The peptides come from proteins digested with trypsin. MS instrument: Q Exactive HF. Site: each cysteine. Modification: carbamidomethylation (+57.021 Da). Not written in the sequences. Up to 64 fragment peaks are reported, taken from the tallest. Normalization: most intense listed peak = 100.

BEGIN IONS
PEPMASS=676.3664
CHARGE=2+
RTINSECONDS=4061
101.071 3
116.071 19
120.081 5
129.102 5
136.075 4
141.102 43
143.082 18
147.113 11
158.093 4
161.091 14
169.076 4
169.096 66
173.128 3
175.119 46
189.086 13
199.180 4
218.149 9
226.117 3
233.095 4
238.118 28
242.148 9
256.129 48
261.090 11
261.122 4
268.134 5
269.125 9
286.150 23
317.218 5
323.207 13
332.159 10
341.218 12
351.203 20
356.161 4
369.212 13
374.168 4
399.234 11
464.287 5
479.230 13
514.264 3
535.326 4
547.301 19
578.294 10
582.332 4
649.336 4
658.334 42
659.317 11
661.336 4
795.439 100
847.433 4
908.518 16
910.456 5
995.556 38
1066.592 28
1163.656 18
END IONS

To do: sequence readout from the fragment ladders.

A neutral mass of 1350.718 Da follows from the precursor at m/z 676.3664 with charge 2+.

y-ion ladder, read starting at the C-terminus, from H2O plus a proton (19.018):
y1 147.113: +128.095 = K
y2 218.149: +71.036 = A
y3 317.218: +99.069 = V
y4 464.287: +147.069 = F
y5 535.326: +71.039 = A
y7 795.439: +260.113 = possibly L/I + M(+15.99), or P + Y (order not shown)
y8 908.518: +113.079 = L/I
y9 995.556: +87.038 = S
y10 1066.592: +71.036 = A
y11 1163.656: +97.064 = P
From the end of the y ladder to the whole peptide (MH+): 188.07 = possibly G + M, or S + T (order not shown)

Putting the steps together: (188.07 Da)PASL(260.113 Da)AFVAK. This is not a full sequence. L stands for leucine or isoleucine, which have the same mass.

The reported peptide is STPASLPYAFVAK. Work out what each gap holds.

188.07 = ST (calculated 188.080)
260.113 = PY (calculated 260.116)
Whole peptide: calculated 1350.718 Da, measured 1350.718.

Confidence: 99%
Peaks accounted for:
120.081	imm F
129.102	y1-H2O
136.075	imm Y
147.113	y1
161.091	a2
189.086	b2
218.149	y2
238.118	int. PAS-H2O
256.129	int. PAS
317.218	y3
332.159	int. PYA
369.212	int. PASL
464.287	y4
479.230	int. PYAF
535.326	y5
578.294	int. PYAFV
582.332	y11++
649.336	int. PYAFVA
795.439	y7
908.518	y8
995.556	y9
1066.592	y10
1163.656	y11